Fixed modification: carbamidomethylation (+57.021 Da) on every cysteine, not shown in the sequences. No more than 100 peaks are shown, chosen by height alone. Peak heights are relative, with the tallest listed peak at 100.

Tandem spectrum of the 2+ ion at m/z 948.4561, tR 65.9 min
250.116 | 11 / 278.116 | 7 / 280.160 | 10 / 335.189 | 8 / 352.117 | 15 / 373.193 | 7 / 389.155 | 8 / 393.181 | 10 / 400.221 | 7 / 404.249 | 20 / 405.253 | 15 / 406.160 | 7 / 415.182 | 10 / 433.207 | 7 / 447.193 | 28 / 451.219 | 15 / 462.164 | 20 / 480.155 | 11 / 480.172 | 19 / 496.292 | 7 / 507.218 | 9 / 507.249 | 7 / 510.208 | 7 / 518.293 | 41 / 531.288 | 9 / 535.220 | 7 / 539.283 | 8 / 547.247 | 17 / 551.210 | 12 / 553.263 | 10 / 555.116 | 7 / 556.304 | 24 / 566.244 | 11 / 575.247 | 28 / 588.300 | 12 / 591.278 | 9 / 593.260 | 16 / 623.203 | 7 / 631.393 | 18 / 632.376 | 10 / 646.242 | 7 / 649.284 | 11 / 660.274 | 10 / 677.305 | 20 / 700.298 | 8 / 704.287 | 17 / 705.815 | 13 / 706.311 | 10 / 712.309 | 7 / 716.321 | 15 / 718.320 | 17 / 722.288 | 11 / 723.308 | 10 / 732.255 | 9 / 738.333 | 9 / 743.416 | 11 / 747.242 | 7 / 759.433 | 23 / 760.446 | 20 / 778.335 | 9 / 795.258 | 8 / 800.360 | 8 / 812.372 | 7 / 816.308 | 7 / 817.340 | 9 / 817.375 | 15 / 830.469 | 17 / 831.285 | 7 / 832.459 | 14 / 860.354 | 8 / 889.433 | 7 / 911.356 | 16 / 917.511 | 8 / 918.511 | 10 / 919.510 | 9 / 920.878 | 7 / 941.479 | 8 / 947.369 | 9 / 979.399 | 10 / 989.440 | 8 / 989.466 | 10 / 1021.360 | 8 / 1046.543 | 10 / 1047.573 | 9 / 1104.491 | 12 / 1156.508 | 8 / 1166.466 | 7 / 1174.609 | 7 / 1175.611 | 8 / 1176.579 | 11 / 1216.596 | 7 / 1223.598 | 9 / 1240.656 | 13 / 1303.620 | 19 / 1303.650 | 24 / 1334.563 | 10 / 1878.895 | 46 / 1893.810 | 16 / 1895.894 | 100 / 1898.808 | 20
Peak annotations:
404.249,y4
518.293,y5
759.433,y7
830.469,y8
917.511,y9
1046.543,y10
1174.609,y11
1303.650,y12
278.116,b2
480.172,b4
593.260,b5
722.288,b6
979.399,b8
462.164,b4-18
575.247,b5-18
704.287,b6-18
250.116,a2
1895.894,p
400.221,SAQL internal
1175.611,y11+i
Sequences that fit: {"NYDSLEQESAQLNSGLK": "high, 99%"}
Modifications: none | Monoisotopic mass: 1894.8908 Da | Intensity explained: 31% | Backbone bonds with an ion: 10 of 16 | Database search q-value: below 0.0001 | From protein: Sporulation-specific protein 15 (spo15, Q10411) | Protein positions: 893-909 | Protein's organism: Schizosaccharomyces pombe | Precursor neutral mass: 1894.898 Da

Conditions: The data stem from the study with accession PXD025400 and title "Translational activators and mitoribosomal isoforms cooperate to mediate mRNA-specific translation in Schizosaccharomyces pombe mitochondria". Sample: Schizosaccharomyces pombe 927. Sample details: material: mitochondria; extract: anti-cMyc immunoprecipitate. Cleaved with trypsin. Analysis was carried out on timsTOF Pro.